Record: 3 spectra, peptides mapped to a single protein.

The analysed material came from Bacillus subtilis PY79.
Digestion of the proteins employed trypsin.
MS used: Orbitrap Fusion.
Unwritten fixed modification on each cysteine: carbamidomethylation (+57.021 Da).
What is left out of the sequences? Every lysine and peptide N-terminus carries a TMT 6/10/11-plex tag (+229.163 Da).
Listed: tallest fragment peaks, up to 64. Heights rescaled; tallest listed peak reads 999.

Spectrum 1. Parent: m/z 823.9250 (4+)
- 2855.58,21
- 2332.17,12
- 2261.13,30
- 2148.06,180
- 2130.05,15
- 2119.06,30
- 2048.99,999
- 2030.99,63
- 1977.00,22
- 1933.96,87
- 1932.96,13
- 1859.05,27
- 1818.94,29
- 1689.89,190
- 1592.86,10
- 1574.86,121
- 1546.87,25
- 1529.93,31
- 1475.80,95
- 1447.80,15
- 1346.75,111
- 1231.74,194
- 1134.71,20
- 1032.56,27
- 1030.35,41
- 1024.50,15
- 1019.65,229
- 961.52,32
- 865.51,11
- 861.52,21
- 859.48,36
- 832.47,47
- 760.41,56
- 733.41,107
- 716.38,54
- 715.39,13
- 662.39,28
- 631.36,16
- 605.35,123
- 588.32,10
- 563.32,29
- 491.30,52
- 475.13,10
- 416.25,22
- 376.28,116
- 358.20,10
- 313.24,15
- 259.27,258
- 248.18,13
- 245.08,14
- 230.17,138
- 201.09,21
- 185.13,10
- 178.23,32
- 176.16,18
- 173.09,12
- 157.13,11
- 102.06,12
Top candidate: WFVKPN[Deamidated]DEVDEDDVLAEVQNDK
Reliability: 0.98
Ion assignments: imm E (102.06); LA-CO internal (157.13); AE-CO internal (173.09); LA internal (185.13); AE internal (201.09); whole tag (230.17); DE internal (245.08); y(4)-H2O++ (358.20); y(1) (376.28); b(1) (416.25); DEDD internal (475.13); y(2) (491.30); b(2) (563.32); y(3)-NH3 (588.32); y(3) (605.35); b(3) (662.39); y(4)-H2O (715.39); y(4)-NH3 (716.38); y(4) (733.41); y(5) (832.47); y(6) (961.52); b(4) (1019.65); y(7) (1032.56); b(7) (1346.75); a(8) (1447.80); b(8) (1475.80); a(9) (1546.87); b(9) (1574.86); b(10) (1689.89); b(11) (1818.94); b(12) (1933.96); b(13)-H2O (2030.99); b(13) (2048.99); b(14)-H2O (2130.05); b(14) (2148.06); b(15) (2261.13); b(16) (2332.17)

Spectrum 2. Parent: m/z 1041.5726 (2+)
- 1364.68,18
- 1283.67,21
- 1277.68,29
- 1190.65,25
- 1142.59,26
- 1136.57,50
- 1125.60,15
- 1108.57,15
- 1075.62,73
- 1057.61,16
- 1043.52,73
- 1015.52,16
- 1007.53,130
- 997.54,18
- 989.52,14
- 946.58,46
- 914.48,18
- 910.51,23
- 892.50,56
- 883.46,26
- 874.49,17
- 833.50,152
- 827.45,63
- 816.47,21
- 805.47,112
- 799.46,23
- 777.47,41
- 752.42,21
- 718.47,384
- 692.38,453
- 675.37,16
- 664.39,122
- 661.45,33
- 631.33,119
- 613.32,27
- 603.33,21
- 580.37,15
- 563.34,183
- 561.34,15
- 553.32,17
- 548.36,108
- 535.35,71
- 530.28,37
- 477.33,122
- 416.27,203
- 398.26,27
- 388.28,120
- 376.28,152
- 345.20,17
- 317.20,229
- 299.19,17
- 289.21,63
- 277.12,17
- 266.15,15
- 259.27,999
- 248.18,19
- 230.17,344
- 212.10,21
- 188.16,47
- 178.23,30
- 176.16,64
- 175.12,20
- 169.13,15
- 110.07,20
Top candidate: SVFEISDEIN[Deamidated]GLATK
Reliability: 0.99
Ion assignments: whole tag (230.17); FE internal (277.12); a(1) (289.21); b(1) (317.20); y(1) (376.28); a(2) (388.28); b(2)-H2O (398.26); b(2) (416.27); y(2) (477.33); a(3) (535.35); y(3) (548.36); b(3) (563.34); y(4) (661.45); a(4) (664.39); b(4) (692.38); y(5) (718.47); a(5) (777.47); b(5) (805.47); y(6)-NH3 (816.47); y(6) (833.50); b(6)-H2O (874.49); b(6) (892.50); y(7) (946.58); b(7)-H2O (989.52); b(7) (1007.53); y(8)-H2O (1057.61); y(8) (1075.62); a(8) (1108.57); b(8) (1136.57); y(9) (1190.65); y(10) (1277.68); b(10) (1364.68)

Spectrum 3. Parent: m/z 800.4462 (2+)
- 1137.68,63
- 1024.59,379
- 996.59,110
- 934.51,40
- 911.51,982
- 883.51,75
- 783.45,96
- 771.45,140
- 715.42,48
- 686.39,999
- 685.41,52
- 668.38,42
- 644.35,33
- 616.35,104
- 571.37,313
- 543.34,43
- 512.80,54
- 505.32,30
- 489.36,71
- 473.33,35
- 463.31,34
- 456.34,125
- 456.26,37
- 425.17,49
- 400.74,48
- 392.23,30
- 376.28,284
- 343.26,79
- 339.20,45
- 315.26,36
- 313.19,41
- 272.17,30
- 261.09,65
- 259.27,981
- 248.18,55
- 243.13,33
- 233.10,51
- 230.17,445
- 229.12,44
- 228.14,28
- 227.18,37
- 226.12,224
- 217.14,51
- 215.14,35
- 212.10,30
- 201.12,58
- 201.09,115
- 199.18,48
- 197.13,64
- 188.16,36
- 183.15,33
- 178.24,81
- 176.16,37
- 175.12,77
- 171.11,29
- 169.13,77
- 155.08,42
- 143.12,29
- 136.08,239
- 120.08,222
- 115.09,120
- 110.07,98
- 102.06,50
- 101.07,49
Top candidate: LLN[Deamidated]DPQLILMEA
Reliability: 0.99
Ion assignments: imm Q (101.07); imm E (102.06); y(2)-H2O (201.09); whole tag (230.17); a(1) (315.26); PQL internal (339.20); b(1) (343.26); b(2) (456.34); b(3) (571.37); b(4)-H2O (668.38); b(4) (686.39); b(5) (783.45); a(6) (883.51); b(6) (911.51); a(7) (996.59); b(7) (1024.59); b(8) (1137.68)

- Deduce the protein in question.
  Dihydrolipoyllysine-residue acetyltransferase component of pyruvate dehydrogenase complex (pdhC, P21883).

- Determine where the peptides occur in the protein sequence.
  WFVKPNDEVDEDDVLAEVQNDK (22-43), SVFEISDEINGLATK (328-342), LLNDPQLILMEA (431-442).

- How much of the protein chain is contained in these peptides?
  49 of 442 residues; coverage 11%.